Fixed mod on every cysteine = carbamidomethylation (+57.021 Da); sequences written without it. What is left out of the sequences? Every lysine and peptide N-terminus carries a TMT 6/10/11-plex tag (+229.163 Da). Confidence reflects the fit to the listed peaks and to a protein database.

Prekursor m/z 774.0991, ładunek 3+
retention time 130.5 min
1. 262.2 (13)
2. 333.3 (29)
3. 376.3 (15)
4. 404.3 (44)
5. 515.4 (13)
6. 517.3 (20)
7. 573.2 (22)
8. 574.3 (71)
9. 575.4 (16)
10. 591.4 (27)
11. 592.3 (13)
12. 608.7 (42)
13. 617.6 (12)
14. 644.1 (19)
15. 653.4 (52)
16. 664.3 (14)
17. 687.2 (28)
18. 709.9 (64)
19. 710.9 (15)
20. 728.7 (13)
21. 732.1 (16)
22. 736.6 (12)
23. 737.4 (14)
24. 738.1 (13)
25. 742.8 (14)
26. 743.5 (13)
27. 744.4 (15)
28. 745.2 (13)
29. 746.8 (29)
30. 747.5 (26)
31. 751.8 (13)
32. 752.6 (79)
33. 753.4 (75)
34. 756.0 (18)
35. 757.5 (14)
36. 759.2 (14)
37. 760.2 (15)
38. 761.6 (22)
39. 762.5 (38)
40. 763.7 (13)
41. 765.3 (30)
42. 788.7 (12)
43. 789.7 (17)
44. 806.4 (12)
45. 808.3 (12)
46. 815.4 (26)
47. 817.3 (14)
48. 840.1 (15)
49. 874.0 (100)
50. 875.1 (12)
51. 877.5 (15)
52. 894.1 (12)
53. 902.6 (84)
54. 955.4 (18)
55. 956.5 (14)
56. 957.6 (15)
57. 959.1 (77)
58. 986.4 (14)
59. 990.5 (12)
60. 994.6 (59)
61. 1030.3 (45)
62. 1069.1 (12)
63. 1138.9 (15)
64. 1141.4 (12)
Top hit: SAAYLAAGQTAALSQLGLAASR [0.90]
Mods: only the fixed ones
Calculated mass: 2319.2749 Da
Precursor mass error: +0.2 ppm
Matched intensity: 49%
Cleavages seen: 11 of 21
Observed mass: 2319.275 Da
Ion assignments:
262.2 → y2
333.3 → y3
404.3 → y4
517.3 → y5
574.3 → y6
575.4 → y6 iso1
608.7 → b11-H2O++
653.4 → b12++
687.2 → y7
709.9 → b13++
806.4 → b6
815.4 → y8
817.3 → b15++
874.0 → b16++
877.5 → b7
902.6 → y9 or b17++
959.1 → b18++
994.6 → b19++
1030.3 → b20++

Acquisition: The sample comes from Paratrimastix pyriformis. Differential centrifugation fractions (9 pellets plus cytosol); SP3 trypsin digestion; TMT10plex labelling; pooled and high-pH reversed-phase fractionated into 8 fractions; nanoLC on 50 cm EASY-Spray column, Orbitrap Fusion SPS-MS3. Sample conditions: material: cells; tmt channels: differential centrifugation subcellular fractions (LOPIT). Proteolytic enzyme: trypsin. These are CID spectra acquired on Orbitrap Fusion. Low-resolution MS/MS; allow 0.5 m/z on fragment masses.